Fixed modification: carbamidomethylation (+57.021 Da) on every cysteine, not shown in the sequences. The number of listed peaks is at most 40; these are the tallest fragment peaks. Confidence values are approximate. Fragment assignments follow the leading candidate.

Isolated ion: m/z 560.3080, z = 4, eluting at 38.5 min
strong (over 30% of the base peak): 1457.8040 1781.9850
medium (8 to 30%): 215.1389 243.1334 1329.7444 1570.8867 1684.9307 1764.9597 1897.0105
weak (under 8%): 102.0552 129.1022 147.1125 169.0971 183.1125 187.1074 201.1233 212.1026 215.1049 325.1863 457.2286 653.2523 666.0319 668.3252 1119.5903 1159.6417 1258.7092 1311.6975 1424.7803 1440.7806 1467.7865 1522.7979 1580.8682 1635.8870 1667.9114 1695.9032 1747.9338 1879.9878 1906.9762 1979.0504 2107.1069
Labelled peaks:
102.06	imm E
129.10	y1-H2O+
147.11	y1+
212.10	internal PN
215.14	a2+
243.13	b2+
325.19	internal PNI
457.23	b4+
666.03	y17+++
668.33	b6+
1159.64	y9+
1258.71	y10+
1329.74	y11+
1440.78	y12-NH3+
1457.80	y12+
1570.89	y13+
1667.91	y14-NH3+
1684.93	y14+
1764.96	y15-NH3+
1781.99	y15+
1879.99	y16-NH3+
1897.01	y16+
2107.11	y18-H2O+
Best candidate: LEVDPNIQAVRTQEKEQIK - 99%
Formula: C96H164N28O33
Theoretical neutral mass: 2237.2016 Da
Precursor error: +0.6 ppm
Matched intensity: 90%
Cleavages seen: 10 of 18
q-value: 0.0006
From protein: Keratin, type II cytoskeletal 8 (Krt8, P11679)
Order not shown by the fragments: L1-E2, R11-I18

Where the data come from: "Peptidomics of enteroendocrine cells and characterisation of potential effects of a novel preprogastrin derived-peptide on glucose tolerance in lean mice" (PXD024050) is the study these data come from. This sample is of Mus musculus origin. Peptides were generated by digestion with trypsin. The spectra were recorded on Q Exactive.